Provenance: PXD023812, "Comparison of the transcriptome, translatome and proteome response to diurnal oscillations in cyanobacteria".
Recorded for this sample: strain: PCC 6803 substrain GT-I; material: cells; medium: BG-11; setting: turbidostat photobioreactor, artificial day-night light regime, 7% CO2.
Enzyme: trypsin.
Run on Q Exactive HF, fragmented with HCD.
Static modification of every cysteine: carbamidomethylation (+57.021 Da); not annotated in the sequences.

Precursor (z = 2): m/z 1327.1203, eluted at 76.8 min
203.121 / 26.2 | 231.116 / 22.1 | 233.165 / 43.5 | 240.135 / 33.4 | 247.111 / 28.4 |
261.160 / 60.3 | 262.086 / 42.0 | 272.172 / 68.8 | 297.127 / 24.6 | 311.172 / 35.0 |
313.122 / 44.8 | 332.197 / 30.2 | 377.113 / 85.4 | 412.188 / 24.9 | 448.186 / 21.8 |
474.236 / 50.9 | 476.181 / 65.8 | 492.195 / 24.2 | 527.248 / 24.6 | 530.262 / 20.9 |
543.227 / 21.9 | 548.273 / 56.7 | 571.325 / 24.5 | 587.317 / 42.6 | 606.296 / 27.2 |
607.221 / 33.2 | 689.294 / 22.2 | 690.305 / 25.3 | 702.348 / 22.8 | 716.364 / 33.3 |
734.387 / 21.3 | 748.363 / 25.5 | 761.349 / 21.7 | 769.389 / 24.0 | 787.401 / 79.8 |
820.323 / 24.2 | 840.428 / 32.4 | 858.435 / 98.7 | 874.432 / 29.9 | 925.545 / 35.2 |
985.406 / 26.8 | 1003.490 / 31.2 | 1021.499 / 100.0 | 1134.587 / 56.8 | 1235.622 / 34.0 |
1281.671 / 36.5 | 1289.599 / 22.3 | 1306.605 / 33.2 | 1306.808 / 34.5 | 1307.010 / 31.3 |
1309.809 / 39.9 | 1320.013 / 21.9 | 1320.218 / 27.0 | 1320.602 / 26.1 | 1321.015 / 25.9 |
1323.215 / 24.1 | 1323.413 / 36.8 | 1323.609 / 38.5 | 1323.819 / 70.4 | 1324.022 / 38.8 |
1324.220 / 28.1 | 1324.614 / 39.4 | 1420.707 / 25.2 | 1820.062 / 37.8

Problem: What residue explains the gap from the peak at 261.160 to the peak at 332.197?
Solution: The separation is 71.037, consistent with alanine (A) at residue mass 71.037.

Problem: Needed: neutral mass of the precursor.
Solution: (m/z − 1.00728) × 2 = 2652.226 Da.

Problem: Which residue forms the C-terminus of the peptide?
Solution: Phenylalanine (F)

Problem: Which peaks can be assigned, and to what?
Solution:
313.122	y2
412.188	y3
543.227	y4
985.406	y9
261.160	b2
332.197	b3
548.273	b5
716.364	b7
787.401	b8
858.435	b9
1021.499	b10
1134.587	b11
1235.622	b12
1420.707	b14
530.262	b5-H2O
769.389	b8-H2O
840.428	b9-H2O
1003.490	b10-H2O
233.165	a2
240.135	int(PAA)
311.172	int(PAAA)
474.236	int(PAAAY)
587.317	int(PAAAYI)

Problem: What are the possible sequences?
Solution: FLATDPAAAYITGQTFNVDGGMVM(+15.99)F (probable)

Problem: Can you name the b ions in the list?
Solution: b2, b3, b5, b7, b8, b9, b10, b11, b12 and b14.

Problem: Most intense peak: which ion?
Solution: The peak at m/z 1021.499 is the ion b10, which here means the first 10 residues (FLATDPAAAY), charge 1+.

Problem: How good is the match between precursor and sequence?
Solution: Referenced to the computed m/z of 1327.1193, the error is +0.8 ppm.